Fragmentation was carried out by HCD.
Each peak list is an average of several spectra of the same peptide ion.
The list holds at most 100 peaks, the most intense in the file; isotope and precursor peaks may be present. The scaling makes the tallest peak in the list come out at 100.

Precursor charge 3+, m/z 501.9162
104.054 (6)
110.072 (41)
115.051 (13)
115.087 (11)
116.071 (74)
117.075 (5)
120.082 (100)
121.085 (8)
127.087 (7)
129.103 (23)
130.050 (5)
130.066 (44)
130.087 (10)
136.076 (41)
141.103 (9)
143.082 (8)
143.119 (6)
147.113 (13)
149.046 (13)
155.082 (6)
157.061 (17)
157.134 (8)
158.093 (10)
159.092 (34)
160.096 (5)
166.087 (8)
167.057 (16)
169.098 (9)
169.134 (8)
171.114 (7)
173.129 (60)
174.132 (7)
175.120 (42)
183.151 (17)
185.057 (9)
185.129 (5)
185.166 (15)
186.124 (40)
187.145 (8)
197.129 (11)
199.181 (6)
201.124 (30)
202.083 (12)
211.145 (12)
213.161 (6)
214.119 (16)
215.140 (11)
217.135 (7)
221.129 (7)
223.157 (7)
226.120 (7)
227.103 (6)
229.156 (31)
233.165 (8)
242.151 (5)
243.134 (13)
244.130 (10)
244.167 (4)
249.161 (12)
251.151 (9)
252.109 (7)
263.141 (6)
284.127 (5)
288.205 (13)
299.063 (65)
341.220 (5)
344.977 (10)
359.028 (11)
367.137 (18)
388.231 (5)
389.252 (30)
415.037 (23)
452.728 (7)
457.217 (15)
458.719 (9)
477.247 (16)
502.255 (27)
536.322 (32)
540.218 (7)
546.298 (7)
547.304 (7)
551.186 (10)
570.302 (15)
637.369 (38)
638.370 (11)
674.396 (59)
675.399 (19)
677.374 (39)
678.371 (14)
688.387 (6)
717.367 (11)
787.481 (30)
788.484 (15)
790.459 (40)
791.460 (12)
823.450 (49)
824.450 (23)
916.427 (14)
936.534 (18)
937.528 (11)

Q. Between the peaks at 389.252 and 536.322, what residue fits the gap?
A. The interval measures 147.070 and matches phenylalanine (F), residue mass 147.068.

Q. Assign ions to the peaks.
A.
m/z 110.072: immonium H
m/z 120.082: immonium F
m/z 121.085: immonium F iso1
m/z 158.093: y1-NH3
m/z 159.092: immonium W
m/z 160.096: immonium W iso1
m/z 175.120: y1
m/z 185.057: b2-NH3
m/z 186.124: y3-H2O++
m/z 202.083: b2
m/z 288.205: y2
m/z 367.137: internal-DNH
m/z 389.252: y3
m/z 536.322: y4
m/z 551.186: b5-NH3
m/z 637.369: y5
m/z 638.370: y5 iso1
m/z 823.450: y6
m/z 824.450: y6 iso1
m/z 936.534: y7
m/z 937.528: y7 iso1

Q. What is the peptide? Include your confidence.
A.
1. SNDNHIWTFTLR [firm, 99%]